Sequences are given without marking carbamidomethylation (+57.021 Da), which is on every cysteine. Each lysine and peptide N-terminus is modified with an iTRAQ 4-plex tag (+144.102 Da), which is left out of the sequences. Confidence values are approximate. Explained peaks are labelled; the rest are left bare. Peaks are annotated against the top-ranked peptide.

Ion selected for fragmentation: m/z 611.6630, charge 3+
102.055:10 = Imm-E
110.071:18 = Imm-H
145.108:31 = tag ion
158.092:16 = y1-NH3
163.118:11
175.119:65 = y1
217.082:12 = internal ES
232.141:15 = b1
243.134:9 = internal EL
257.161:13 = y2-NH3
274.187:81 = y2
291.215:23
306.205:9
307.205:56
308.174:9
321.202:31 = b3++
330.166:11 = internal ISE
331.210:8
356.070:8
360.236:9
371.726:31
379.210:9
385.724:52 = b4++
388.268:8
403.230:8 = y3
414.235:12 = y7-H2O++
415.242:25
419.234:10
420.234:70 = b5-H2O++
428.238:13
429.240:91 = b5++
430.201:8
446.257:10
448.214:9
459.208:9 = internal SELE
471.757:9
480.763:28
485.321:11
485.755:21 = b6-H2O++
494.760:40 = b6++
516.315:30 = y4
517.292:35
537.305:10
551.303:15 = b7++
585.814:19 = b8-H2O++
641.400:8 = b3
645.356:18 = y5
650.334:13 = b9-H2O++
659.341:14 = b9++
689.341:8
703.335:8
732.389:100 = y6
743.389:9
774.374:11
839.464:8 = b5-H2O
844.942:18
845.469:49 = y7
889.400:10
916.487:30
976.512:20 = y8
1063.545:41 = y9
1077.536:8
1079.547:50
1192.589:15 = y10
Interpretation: SKHESMISELEVR - firm, 99%
Formula: C72[13C]6H133N21[15N]2O25S
Theoretical neutral mass: 1831.9706 Da
Precursor error: -1.9 ppm
Matched intensity: 66%
Bonds covered: 11 of 12
Protein match: Myosin-11 (Myh11, O08638)
Protein positions: 1030-1042
Measured neutral mass: 1831.967 Da

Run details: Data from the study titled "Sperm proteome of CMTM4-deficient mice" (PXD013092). The material is from Mus musculus. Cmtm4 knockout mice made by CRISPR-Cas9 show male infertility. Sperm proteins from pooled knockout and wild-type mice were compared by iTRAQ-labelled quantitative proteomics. Experimental condition: material: sperm; itraq mix: Cmtm4 knockout and wild type. enzyme=trypsin. Instrument: Q Exactive.